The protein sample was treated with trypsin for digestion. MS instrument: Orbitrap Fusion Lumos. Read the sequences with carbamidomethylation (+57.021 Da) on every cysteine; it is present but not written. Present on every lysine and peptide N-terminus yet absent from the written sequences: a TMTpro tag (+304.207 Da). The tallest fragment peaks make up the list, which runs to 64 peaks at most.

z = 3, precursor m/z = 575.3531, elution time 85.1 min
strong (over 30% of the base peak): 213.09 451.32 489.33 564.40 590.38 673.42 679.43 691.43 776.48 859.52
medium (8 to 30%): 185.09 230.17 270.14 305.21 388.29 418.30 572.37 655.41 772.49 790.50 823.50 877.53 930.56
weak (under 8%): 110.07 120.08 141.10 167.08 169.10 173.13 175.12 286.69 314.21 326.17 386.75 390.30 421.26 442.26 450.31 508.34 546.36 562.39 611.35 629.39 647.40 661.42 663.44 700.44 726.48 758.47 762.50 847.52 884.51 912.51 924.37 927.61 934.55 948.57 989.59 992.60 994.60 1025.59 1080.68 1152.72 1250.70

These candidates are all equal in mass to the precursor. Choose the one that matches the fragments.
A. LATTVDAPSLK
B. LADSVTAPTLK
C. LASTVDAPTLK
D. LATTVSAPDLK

D fits best.

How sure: high
Peaks accounted for:
141.10  int AP-28
169.10  int AP
185.09  int PD-28
213.09  int PD
305.21  intact tag
326.17  int PDL
390.30  a1
418.30  b1
451.32  y1
489.33  b2
562.39  a3
564.40  y2
572.37  b3-18
590.38  b3
661.42  y3-18
663.44  a4
673.42  b4-18
679.43  y3
691.43  b4
758.47  y4-18
762.50  a5
772.49  b5-18
776.48  y4
790.50  b5
847.52  y5
859.52  b6-18
877.53  b6
930.56  b7-18
934.55  y6
948.57  b7